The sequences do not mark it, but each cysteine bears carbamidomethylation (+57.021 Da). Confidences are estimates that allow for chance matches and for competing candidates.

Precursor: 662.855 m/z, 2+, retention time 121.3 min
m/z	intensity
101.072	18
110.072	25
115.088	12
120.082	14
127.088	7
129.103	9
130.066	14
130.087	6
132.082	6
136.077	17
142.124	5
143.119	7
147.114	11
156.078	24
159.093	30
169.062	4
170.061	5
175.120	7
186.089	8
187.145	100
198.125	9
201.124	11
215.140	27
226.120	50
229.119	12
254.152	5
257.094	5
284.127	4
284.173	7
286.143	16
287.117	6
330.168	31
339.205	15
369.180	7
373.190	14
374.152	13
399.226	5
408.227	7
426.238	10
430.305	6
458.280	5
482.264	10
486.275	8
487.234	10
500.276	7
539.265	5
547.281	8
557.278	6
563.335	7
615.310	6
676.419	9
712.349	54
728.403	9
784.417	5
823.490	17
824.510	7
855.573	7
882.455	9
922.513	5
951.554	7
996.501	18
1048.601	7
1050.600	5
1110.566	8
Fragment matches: 156.078 [y1], 287.117 [y2], 374.152 [y3], 487.234 [y4], 712.349 [y6], 882.455 [y8], 1110.566 [y10], 215.140 [b2], 330.168 [b3], 500.276 [b5], 951.554 [b9], 482.264 [b5-H2O], 187.145 [a2], 198.125 [internal PQ-CO], 201.124 [internal LS], 226.120 [internal PQ], 229.119 [internal ID], 286.143 [internal DLG], 339.205 [internal IPQ], 399.226 [internal IDLG], 426.238 [internal PQLS], 557.278 [internal PQLSM], 101.072 [imm. Q], 110.072 [imm. H]
Top candidate: TIDLGIPQLSMH
ID confidence: 0.99
Other possibilities: none found
Modifications: none
Formula: C58H97N15O18S
Calculated monoisotopic mass: 1323.6857 Da
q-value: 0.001
Source protein: Metalloaminopeptidase (LAP41, A0A1D8PJE0)
Position in protein: 471-482
Neutral mass: 1323.695 Da
Order not fixed by the main ion series: T1-I2, P7-Q8

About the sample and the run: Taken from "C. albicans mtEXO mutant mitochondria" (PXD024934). The origin of the sample is Candida albicans. Conditions of this sample: material: isolated mitochondria; extract: FASP trypsin digest. The proteins underwent trypsin digestion. Which instrument and fragmentation? LTQ Orbitrap Elite and HCD.